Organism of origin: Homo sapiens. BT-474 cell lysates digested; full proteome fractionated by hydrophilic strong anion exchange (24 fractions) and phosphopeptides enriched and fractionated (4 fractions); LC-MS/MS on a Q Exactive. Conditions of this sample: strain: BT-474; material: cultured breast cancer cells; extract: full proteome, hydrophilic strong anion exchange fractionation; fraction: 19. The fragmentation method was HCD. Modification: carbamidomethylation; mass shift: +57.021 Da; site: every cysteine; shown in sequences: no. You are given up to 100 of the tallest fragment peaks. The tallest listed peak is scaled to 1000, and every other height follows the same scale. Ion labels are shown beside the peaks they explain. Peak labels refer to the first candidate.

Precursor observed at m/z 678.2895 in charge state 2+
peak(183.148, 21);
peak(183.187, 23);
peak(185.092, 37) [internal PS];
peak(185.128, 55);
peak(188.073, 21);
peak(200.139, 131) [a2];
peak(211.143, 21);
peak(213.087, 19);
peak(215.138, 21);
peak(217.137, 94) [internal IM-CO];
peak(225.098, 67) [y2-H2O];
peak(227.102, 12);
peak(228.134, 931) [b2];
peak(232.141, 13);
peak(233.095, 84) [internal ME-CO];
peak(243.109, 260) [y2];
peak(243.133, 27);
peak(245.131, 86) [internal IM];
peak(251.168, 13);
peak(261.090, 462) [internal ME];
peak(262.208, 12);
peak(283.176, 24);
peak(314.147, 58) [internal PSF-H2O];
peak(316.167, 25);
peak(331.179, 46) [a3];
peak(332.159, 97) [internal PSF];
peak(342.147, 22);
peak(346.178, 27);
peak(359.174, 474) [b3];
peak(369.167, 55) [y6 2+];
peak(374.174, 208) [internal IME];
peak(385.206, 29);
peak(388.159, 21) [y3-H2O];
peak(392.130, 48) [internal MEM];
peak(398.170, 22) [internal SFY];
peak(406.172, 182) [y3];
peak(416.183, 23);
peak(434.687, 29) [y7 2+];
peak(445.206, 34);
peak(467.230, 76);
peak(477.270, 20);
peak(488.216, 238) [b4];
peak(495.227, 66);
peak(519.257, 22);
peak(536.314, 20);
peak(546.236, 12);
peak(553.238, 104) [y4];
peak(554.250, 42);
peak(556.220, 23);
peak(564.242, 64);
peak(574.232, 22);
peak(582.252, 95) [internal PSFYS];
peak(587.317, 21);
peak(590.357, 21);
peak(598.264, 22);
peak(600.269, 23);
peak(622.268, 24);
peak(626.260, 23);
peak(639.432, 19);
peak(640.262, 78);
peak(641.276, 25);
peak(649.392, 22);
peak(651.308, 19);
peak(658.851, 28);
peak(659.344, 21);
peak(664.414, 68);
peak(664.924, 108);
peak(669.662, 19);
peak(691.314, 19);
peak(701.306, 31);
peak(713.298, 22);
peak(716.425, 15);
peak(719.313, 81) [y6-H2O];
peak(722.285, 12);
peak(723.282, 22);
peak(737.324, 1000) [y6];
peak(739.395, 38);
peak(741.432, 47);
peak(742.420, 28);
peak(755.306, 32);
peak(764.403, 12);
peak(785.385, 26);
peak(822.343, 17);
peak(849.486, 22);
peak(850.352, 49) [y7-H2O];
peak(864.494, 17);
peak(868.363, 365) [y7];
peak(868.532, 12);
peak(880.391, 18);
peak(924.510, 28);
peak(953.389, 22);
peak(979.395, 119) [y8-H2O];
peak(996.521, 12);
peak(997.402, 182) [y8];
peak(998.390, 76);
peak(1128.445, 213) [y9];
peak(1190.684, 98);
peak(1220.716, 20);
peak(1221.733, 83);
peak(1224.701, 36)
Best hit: [+43.0058]-AIMEMPSFYSH (99%)
Molecular formula: C60H86N14O18S2; Theoretical neutral mass: 1354.5686 Da; Error: -3.1 ppm; Explained intensity: 73%; Protein's organism: Homo sapiens